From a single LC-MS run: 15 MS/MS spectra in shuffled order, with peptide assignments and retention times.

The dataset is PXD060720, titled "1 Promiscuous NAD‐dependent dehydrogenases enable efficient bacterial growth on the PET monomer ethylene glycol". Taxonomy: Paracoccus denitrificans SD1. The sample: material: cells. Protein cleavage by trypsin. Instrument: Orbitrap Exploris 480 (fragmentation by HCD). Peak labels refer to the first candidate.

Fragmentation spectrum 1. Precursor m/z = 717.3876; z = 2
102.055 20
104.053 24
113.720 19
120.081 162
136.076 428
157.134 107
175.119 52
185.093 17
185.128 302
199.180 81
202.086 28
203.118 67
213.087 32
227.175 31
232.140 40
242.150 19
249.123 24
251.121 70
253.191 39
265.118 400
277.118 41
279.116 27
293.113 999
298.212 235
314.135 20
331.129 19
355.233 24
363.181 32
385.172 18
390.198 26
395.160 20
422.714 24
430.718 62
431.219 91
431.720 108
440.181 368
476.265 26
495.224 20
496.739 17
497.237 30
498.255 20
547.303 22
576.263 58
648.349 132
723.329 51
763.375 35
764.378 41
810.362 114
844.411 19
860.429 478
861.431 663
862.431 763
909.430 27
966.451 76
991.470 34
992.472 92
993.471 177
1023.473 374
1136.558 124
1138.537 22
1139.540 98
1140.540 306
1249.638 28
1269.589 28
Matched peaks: 390.198 (y3 +QDK), 576.263 (y5 +GE), 723.329 (y6 +F), 810.362 (y7 +S), 909.430 (y8 +V), 966.451 (y9 +G), 1023.473 (y10 +G), 1136.558 (y11 +I), 1249.638 (y12 +L), 185.128 (b2 +AL), 298.212 (b3 +L), 157.134 (a2), 102.055 (imm. E), 120.081 (imm. F)
Possible sequences:
* ALLIGGVSFGEQDK (near certain)
Further peaks fit a co-eluting peptide: YEFMPDTALMGR, 2+, precursor 715.83. Ions: 175.119 (y1), 232.140 (y2), 293.113 (b2), 363.181 (y3), 440.181 (b3), 476.265 (y4), 547.303 (y5), 648.349 (y6), 763.375 (y7), 860.429 (y8), 991.470 (y9), 1138.537 (y10)
Retention time: 71.7 min

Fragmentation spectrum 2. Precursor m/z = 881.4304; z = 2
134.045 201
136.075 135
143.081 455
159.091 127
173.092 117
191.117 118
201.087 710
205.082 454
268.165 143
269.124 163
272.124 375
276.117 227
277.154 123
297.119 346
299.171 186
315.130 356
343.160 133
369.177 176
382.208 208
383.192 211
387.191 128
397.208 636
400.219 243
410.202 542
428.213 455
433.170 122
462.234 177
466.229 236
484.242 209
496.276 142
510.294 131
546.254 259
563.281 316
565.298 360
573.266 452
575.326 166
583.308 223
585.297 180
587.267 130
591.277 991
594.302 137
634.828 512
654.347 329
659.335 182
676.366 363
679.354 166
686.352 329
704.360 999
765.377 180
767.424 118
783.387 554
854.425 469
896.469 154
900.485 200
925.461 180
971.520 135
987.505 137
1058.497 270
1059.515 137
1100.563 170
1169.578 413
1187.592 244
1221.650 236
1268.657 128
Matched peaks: 134.045 (y1 +D), 205.082 (y2 +A), 276.117 (y3 +A), 1058.497 (y11), 315.130 (b4), 428.213 (b5 +L), 591.277 (b6 +Y), 704.360 (b7 +L), 900.485 (b9 +PV), 971.520 (b10 +A), 1100.563 (b11 +E), 1187.592 (b12 +S), 297.119 (b4-H2O), 410.202 (b5-H2O), 573.266 (b6-H2O), 686.352 (b7-H2O), 1169.578 (b12-H2O), 1268.657 (b13-H2O), 400.219 (a5), 563.281 (a6), 676.366 (a7), 268.165 (internal PVA), 272.124 (internal AEA), 299.171 (internal GGAL), 343.160 (internal AEAA), 397.208 (internal PVAE), 484.242 (internal PVAES), 583.308 (internal PVAESV), 136.075 (imm. Y)
Possible sequences:
* EGGALYLPVAESVAEAAD (near certain)
Retention time: 89.4 min

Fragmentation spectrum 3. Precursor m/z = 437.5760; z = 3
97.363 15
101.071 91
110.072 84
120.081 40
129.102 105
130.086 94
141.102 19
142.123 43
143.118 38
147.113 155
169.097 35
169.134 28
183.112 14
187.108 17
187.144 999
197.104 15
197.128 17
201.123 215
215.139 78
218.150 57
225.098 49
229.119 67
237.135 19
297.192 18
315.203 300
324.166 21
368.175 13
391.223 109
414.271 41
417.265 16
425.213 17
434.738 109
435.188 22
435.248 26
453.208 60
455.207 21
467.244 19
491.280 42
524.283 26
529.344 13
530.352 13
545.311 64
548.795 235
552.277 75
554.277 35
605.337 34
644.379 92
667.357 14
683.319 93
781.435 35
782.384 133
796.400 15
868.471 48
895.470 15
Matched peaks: 147.113 (y1 +K), 218.150 (y2 +A), 315.203 (y3 +P), 414.271 (y4 +V), 545.311 (y5 +M), 644.379 (y6 +V), 781.435 (y7 +H), 391.223 (y7++), 868.471 (y8 +S), 434.738 (y8++), 491.280 (y9++ +L), 548.795 (y10++ +D), 605.337 (y11++ +I), 215.139 (b2 +TI), 129.102 (y1-H2O), 130.086 (y1-NH3), 201.123 (y2-NH3), 297.192 (y3-H2O), 197.128 (b2-H2O), 187.144 (a2), 141.102 (internal PA-CO), 169.097 (internal PA), 197.104 (internal SH-CO), 225.098 (internal SH), 229.119 (internal ID), 237.135 (internal HV), 324.166 (internal SHV), 368.175 (internal HVM), 453.208 (internal DLSH), 455.207 (internal SHVM), 467.244 (internal HVMV), 110.072 (imm. H)
Possible sequences:
* TIDLSHVMVPAK (near certain)
Retention time: 55.5 min

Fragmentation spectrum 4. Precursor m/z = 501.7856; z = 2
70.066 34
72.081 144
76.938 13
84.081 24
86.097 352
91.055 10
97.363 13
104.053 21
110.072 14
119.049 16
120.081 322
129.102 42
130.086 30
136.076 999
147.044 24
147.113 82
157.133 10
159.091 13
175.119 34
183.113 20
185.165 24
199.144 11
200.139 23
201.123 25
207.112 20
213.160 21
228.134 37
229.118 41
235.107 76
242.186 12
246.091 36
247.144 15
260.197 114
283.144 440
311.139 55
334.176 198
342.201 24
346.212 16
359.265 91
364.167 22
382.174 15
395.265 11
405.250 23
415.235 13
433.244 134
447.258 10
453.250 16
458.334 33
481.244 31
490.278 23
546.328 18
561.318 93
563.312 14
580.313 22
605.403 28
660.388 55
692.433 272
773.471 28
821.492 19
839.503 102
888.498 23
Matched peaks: 147.113 (y1 +K), 260.197 (y2 +I), 359.265 (y3 +V), 458.334 (y4 +V), 605.403 (y5 +F), 692.433 (y6 +S), 839.503 (y7 +F), 311.139 (b2 +YF), 129.102 (y1-H2O), 130.086 (y1-NH3), 242.186 (y2-H2O), 821.492 (y7-H2O), 283.144 (a2), 185.165 (internal VI-CO), 199.144 (internal VV), 207.112 (internal FS-CO), 213.160 (internal VI), 235.107 (internal FS), 247.144 (internal FV), 334.176 (internal SFV), 346.212 (internal FVV), 364.167 (internal FSF-H2O), 382.174 (internal FSF), 433.244 (internal SFVV), 481.244 (internal FSFV), 72.081 (imm. V), 84.081 (imm. K-NH3), 86.097 (imm. L/I), 120.081 (imm. F), 136.076 (imm. Y)
Possible sequences:
* YFSFVVIK (near certain)
Retention time: 77.5 min

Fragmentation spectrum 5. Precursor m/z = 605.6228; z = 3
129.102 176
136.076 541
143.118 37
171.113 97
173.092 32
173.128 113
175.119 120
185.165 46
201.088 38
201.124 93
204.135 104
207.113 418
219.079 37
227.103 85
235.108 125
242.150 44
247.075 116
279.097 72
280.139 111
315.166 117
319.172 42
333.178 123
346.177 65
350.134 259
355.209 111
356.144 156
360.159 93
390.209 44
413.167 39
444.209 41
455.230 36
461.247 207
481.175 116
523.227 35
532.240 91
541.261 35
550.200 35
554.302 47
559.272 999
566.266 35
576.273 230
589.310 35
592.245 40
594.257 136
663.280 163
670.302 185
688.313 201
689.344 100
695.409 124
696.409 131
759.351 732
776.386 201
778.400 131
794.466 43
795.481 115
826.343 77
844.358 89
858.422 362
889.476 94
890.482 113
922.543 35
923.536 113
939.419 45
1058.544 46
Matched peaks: 204.135 (y2 +GK), 333.178 (y3 +E), 559.272 (y5 +PE), 280.139 (y5++), 688.313 (y6 +E), 759.351 (y7 +A), 858.422 (y8 +V), 1058.544 (y10 +SI), 235.108 (b2 +AY), 350.134 (b3 +D), 481.175 (b4 +M), 594.257 (b5 +I), 844.358 (b7 +YS), 129.102 (y1-H2O), 315.166 (y3-H2O), 444.209 (y4-H2O), 541.261 (y5-H2O), 670.302 (y6-H2O), 826.343 (b7-H2O), 939.419 (b8-H2O), 207.113 (a2), 566.266 (a5), 143.118 (internal VA-CO), 171.113 (internal VA), 173.092 (internal AE-CO), 173.128 (internal SI-CO), 201.088 (internal AE), 201.124 (internal SI), 219.079 (internal DM-CO), 227.103 (internal EP), 247.075 (internal DM), 279.097 (internal YD), 356.144 (internal EPE), 360.159 (internal DMI), 413.167 (internal PEEG), 136.076 (imm. Y)
Possible sequences:
* AYDMIYSIVAEPEEGK (near certain)
Further peaks fit a co-eluting peptide: KLPDGALVQLSLDAASGR, 3+, precursor 604.34. Ions: 175.119 (y1), 319.172 (y3), 390.209 (y4), 461.247 (y5), 576.273 (y6), 695.409 (b7), 776.386 (y8), 889.476 (y9)
Retention time: 77.6 min

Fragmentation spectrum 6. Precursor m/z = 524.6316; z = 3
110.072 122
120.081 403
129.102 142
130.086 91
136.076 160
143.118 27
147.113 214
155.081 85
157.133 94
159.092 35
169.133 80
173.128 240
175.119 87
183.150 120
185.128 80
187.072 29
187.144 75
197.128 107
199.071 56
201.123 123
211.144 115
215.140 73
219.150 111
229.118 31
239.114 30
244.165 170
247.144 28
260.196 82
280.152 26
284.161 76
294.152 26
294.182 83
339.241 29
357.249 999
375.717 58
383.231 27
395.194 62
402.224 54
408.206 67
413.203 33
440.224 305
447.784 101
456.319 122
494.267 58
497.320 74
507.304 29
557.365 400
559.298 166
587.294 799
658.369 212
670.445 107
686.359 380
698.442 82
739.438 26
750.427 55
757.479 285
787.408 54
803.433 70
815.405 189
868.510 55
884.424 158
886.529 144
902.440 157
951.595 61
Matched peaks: 147.113 (y1 +K), 260.196 (y2 +L), 357.249 (y3 +P), 456.319 (y4 +V), 557.365 (y5 +T), 670.445 (y6 +I), 757.479 (y7 +S), 886.529 (y8 +E), 440.224 (b4), 587.294 (b5 +F), 294.152 (b5++), 686.359 (b6 +V), 815.405 (b7 +E), 408.206 (b7++), 902.440 (b8 +S), 129.102 (y1-H2O), 130.086 (y1-NH3), 339.241 (y3-H2O), 868.510 (y8-H2O), 884.424 (b8-H2O), 559.298 (a5), 658.369 (a6), 787.408 (a7), 155.081 (internal PG), 169.133 (internal VP-CO), 173.128 (internal SI-CO), 183.150 (internal PL-CO), 187.072 (internal GE), 187.144 (internal IT-CO), 197.128 (internal VP), 201.123 (internal SI), 211.144 (internal PL), 215.140 (internal IT), 219.150 (internal FV-CO), 229.118 (internal VE), 247.144 (internal FV), 120.081 (imm. F)
Possible sequences:
* RPGEFVESITVPLK (near certain)
Retention time: 65.4 min

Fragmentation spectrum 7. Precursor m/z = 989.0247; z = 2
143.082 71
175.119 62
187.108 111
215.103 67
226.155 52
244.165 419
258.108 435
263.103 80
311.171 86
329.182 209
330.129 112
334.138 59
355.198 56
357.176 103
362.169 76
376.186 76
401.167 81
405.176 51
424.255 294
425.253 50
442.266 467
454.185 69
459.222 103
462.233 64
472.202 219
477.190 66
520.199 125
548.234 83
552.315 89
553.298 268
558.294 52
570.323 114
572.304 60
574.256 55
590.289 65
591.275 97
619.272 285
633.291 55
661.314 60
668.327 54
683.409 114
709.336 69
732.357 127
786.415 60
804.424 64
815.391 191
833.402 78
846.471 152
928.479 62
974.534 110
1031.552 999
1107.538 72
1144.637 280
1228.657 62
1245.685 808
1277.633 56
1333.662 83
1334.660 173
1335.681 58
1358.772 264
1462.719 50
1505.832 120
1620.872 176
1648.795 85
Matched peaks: 244.165 (y2 +PK), 442.266 (y4 +PT), 570.323 (y5 +Q), 683.409 (y6 +L), 846.471 (y7 +Y), 974.534 (y8 +Q), 1031.552 (y9 +G), 1144.637 (y10 +I), 1245.685 (y11 +T), 1358.772 (y12 +I), 1505.832 (y13 +F), 1620.872 (y14 +D), 143.082 (b2 +AA), 258.108 (b3 +D), 357.176 (b4 +V), 472.202 (b5 +D), 619.272 (b6 +F), 732.357 (b7 +I), 833.402 (b8 +T), 226.155 (y2-H2O), 424.255 (y4-H2O), 552.315 (y5-H2O), 553.298 (y5-NH3), 1228.657 (y11-NH3), 815.391 (b8-H2O), 928.479 (b9-H2O), 329.182 (a4), 591.275 (a6), 187.108 (internal DV-CO), 215.103 (internal DV), 263.103 (internal DF), 330.129 (internal DVD), 362.169 (internal VDF), 376.186 (internal DFI), 401.167 (internal ADVD), 462.233 (internal IGQY)
Possible sequences:
* AADVDFITIGQYLQPTPK (very likely)
Retention time: 92.3 min

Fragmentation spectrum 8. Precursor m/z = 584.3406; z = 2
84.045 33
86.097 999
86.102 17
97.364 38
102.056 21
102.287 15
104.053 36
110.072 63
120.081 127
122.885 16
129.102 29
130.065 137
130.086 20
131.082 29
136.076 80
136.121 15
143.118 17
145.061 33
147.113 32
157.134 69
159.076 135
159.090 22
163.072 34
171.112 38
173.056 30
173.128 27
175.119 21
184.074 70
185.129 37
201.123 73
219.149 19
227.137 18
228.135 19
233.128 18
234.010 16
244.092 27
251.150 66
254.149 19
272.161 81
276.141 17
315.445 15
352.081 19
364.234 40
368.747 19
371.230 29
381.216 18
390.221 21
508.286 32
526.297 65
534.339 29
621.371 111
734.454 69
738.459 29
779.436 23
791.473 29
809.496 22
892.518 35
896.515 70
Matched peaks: 163.072 (y2 +GS), 526.297 (y5 +HLI), 738.459 (y7 +VI), 809.496 (y8 +A), 896.515 (y9 +S), 159.076 (b2 +TG), 272.161 (b3 +L), 779.436 (b8), 390.221 (b8++), 892.518 (b9 +L), 145.061 (y2-H2O), 371.230 (y4-H2O), 508.286 (y5-H2O), 621.371 (y6-H2O), 791.473 (y8-H2O), 254.149 (b3-H2O), 381.216 (b8-H2O++), 131.082 (a2), 143.118 (internal GL-CO), 171.112 (internal GL), 173.128 (internal LS-CO), 201.123 (internal LS), 251.150 (internal IH), 364.234 (internal IHL), 86.097 (imm. L/I), 110.072 (imm. H)
Possible sequences:
* TGLSAVIHLIGS (near certain)
Retention time: 88.5 min

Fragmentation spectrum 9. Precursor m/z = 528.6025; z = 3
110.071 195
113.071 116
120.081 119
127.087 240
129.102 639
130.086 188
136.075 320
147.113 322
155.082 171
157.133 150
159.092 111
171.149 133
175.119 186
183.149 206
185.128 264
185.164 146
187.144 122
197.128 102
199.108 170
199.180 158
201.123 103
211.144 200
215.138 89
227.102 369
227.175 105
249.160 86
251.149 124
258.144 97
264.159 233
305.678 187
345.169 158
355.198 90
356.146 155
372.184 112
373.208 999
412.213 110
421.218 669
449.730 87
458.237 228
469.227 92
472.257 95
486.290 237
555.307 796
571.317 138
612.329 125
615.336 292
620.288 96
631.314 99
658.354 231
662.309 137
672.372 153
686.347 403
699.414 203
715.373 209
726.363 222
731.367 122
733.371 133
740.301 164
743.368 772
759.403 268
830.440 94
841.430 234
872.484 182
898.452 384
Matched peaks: 147.113 (y1 +K), 373.208 (y3 +PE), 486.290 (y4 +L), 615.336 (y5 +E), 841.430 (y7 +PE), 421.218 (y7++), 898.452 (y8 +G), 449.730 (y8++), 345.169 (b3 +GMR), 555.307 (b5 +PI), 686.347 (b6 +M), 743.368 (b7 +G), 372.184 (b7++), 129.102 (y1-H2O), 130.086 (y1-NH3), 258.144 (y2-H2O), 355.198 (y3-H2O), 726.363 (y6-H2O), 412.213 (y7-H2O++), 658.354 (a6), 715.373 (a7), 127.087 (internal GP-CO), 155.082 (internal GP), 183.149 (internal PI-CO), 199.108 (internal PE-CO), 211.144 (internal PI), 227.102 (internal PE), 356.146 (internal PEE), 469.227 (internal PEEL)
Possible sequences:
* GMRPIMGPEELPEK (near certain)
Further peaks fit a co-eluting peptide: LALSTLPEGR, 2+, precursor 528.81. Ions: 175.119 (y1), 185.128 (b2), 458.237 (y4), 571.317 (y5), 759.403 (y7), 872.484 (y8)
Retention time: 45.5 min

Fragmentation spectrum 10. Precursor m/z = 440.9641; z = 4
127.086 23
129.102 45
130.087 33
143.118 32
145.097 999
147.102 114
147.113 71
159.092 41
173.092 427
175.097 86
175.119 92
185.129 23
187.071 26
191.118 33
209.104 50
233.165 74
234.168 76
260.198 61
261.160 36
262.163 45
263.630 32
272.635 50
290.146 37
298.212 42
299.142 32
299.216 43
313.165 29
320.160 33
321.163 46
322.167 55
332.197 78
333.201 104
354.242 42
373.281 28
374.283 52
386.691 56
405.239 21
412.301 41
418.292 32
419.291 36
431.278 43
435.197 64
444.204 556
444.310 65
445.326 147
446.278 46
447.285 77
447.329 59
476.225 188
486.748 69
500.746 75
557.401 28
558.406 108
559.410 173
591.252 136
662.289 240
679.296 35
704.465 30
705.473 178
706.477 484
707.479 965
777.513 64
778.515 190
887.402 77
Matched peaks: 175.119 (y1 +R), 290.146 (y2 +D), 476.225 (y3 +W), 591.252 (y4 +D), 662.289 (y5 +A), 209.104 (b2 +HA), 272.635 (b5++ +PHT), 322.167 (b6++ +V), 386.691 (b7++ +E), 887.402 (b8 +D), 444.204 (b8++), 500.746 (b9++ +L), 263.630 (b5-H2O++), 313.165 (b6-H2O++), 435.197 (b8-H2O++), 159.092 (imm. W)
Possible sequences:
* HAPHTVEDLVADWDR (near certain)
Retention time: 69.0 min

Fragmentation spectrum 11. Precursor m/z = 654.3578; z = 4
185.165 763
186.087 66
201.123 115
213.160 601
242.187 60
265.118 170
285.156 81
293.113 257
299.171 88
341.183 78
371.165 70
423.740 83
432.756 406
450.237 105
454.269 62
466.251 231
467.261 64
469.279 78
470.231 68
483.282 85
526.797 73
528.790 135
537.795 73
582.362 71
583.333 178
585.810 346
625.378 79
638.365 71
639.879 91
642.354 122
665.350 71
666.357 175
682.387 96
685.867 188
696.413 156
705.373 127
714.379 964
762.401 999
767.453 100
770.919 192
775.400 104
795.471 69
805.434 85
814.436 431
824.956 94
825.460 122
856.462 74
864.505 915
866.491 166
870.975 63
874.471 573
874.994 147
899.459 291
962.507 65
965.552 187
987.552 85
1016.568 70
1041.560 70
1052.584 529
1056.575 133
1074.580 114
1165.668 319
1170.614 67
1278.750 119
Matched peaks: 466.251 (y4), 665.350 (y6 +AQ), 762.401 (y7 +P), 899.459 (y8 +H), 450.237 (y8++), 1170.614 (y11 +GTL), 585.810 (y11++), 642.354 (y12++ +L), 685.867 (y13++ +S), 714.379 (y14++ +G), 770.919 (y15++ +L), 814.436 (y16++ +S), 870.975 (y17++ +I), 293.113 (b2 +YE), 775.400 (b7), 874.471 (b8 +V), 987.552 (b9 +I), 1074.580 (b10 +S), 537.795 (b10++), 666.357 (b13++ +LGS), 705.373 (y14-H2O++), 805.434 (y16-H2O++), 856.462 (b8-H2O), 1056.575 (b10-H2O), 528.790 (b10-H2O++), 265.118 (a2), 201.123 (internal IS), 242.187 (internal LK), 341.183 (internal PGSV), 454.269 (internal PGSVI)
Possible sequences:
* YELKPGSVISLGSLGTLHPAQPGHR (near certain)
Further peaks fit a co-eluting peptide: VIVGQNALLSTPAASHLIR, 3+, precursor 654.05. Ions: 213.160 (b2), 625.378 (y5), 682.387 (b7), 696.413 (y6), 767.453 (y7), 795.471 (b8), 864.505 (y8), 965.552 (y9), 1052.584 (y10), 1165.668 (y11), 1278.750 (y12)
Retention time: 70.4 min

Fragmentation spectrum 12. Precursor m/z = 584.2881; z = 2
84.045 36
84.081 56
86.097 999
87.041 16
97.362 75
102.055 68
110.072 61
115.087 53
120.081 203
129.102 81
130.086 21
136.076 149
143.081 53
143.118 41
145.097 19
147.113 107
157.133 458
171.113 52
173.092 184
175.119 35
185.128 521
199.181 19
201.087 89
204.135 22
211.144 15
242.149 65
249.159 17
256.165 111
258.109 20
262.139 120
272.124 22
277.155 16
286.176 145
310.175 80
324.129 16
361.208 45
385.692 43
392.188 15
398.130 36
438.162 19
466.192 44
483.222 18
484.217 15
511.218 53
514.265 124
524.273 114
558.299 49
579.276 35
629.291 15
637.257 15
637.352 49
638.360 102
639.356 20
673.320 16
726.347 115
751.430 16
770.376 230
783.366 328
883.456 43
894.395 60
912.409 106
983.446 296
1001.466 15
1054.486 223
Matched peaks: 147.113 (y1 +K), 310.175 (y2 +Y), 514.265 (y4 +GF), 629.291 (y5 +D), 726.347 (y6 +P), 783.366 (y7 +G), 392.188 (y7++), 912.409 (y8 +E), 983.446 (y9 +A), 1054.486 (y10 +A), 185.128 (b2 +IA), 256.165 (b3 +A), 129.102 (y1-H2O), 130.086 (y1-NH3), 894.395 (y8-H2O), 483.222 (y9-H2O++), 157.133 (a2), 115.087 (internal AA-CO), 143.081 (internal AA), 173.092 (internal AE-CO), 201.087 (internal AE), 258.109 (internal AEG), 272.124 (internal AAE), 84.045 (imm. E-H2O), 84.081 (imm. K-NH3), 86.097 (imm. L/I), 102.055 (imm. E), 120.081 (imm. F), 136.076 (imm. Y)
Possible sequences:
* IAAEGPDGFYK (near certain)
Retention time: 36.0 min

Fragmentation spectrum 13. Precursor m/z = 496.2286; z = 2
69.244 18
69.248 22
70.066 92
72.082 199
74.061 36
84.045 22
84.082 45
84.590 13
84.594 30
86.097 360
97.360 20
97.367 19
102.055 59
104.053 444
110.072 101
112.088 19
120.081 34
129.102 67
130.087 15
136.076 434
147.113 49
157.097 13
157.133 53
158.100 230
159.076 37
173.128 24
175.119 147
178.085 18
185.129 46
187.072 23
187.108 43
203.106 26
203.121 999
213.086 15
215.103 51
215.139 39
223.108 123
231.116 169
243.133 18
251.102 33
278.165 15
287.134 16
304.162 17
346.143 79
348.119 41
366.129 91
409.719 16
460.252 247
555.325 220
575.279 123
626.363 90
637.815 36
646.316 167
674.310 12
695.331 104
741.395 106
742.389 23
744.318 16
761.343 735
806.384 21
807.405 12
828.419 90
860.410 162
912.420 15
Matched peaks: 175.119 (y1 +R), 304.162 (y2 +E), 460.252 (y4 +GV), 575.279 (y5 +D), 646.316 (y6 +A), 761.343 (y7 +D), 860.410 (y8 +V), 231.116 (b2 +MV), 346.143 (b3 +D), 287.134 (y2-NH3), 744.318 (y7-NH3), 203.121 (a2), 129.102 (internal GV-CO), 157.097 (internal GV), 159.076 (internal DA-CO), 187.072 (internal DA), 187.108 (internal VD-CO), 215.103 (internal VD), 72.082 (imm. V), 84.045 (imm. E-H2O), 102.055 (imm. E), 104.053 (imm. M), 112.088 (imm. R-NH3)
Possible sequences:
* MVDADGVER (near certain)
Retention time: 17.3 min

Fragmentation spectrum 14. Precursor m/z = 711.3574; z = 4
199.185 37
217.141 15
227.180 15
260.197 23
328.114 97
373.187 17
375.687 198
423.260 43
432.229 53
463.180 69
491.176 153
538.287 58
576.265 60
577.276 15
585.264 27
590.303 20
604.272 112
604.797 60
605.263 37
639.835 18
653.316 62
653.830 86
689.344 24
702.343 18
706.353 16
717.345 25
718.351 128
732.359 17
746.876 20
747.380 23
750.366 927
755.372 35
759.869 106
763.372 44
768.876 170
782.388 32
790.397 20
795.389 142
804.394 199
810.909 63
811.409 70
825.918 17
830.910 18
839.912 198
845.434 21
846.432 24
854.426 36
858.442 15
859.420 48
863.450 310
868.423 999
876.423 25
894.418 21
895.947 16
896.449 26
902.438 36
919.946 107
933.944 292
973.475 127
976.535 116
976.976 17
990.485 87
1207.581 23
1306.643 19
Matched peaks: 260.197 (y2 +IK), 423.260 (y3 +Y), 538.287 (y4 +D), 653.316 (y5 +D), 750.366 (y6 +P), 375.687 (y6++), 863.450 (y7 +L), 432.229 (y7++), 976.535 (y8 +I), 373.187 (b3 +DTR), 585.264 (b5 +PD), 755.372 (b7 +AV), 902.438 (b8 +F), 973.475 (b9 +A), 1207.581 (b11 +PH), 1306.643 (b12 +V), 653.830 (b12++), 718.351 (b13++ +E), 768.876 (b14++ +T), 804.394 (b15++ +A), 839.912 (b16++ +A), 868.423 (b17++ +G), 933.944 (b18++ +M), 990.485 (b19++ +I), 732.359 (y6-H2O), 845.434 (y7-H2O), 846.432 (y7-NH3), 759.869 (b14-H2O++), 795.389 (b15-H2O++), 830.910 (b16-H2O++), 859.420 (b17-H2O++), 328.114 (internal PDD), 491.176 (internal PDDY)
Possible sequences:
* DTRPDAVFAPHVETAAGMILPDDYIK (near certain)
Retention time: 85.1 min

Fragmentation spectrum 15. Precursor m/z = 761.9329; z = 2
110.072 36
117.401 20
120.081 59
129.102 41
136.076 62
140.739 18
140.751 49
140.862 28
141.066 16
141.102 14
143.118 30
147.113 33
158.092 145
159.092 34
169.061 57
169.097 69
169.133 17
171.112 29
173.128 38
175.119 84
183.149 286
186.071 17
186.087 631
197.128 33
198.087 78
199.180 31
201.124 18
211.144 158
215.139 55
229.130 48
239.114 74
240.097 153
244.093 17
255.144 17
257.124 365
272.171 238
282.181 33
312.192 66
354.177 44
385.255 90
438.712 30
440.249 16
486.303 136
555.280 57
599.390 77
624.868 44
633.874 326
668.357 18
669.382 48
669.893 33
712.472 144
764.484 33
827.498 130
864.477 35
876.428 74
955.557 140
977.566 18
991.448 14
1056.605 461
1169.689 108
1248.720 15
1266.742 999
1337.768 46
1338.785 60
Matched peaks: 175.119 (y1 +R), 272.171 (y2 +P), 385.255 (y3 +I), 486.303 (y4 +T), 599.390 (y5 +L), 712.472 (y6 +L), 827.498 (y7 +D), 955.557 (y8 +Q), 1056.605 (y9 +T), 1169.689 (y10 +I), 1266.742 (y11 +P), 633.874 (y11++), 1337.768 (y12 +A), 186.087 (b2 +NA), 257.124 (b3 +A), 354.177 (b4 +P), 255.144 (y2-NH3), 1248.720 (y11-H2O), 624.868 (y11-H2O++), 169.061 (b2-NH3), 239.114 (b3-H2O), 240.097 (b3-NH3), 158.092 (a2), 229.130 (a3), 141.102 (internal AP-CO), 169.097 (internal AP), 183.149 (internal PI-CO), 197.128 (internal IT-H2O), 211.144 (internal PI), 215.139 (internal IT), 244.093 (internal QD), 282.181 (internal API), 312.192 (internal PIT), 440.249 (internal PITQ), 555.280 (internal PITQD), 668.357 (internal PITQDL)
Possible sequences:
* NAAPITQDLLTIPR (near certain)
Retention time: 77.1 min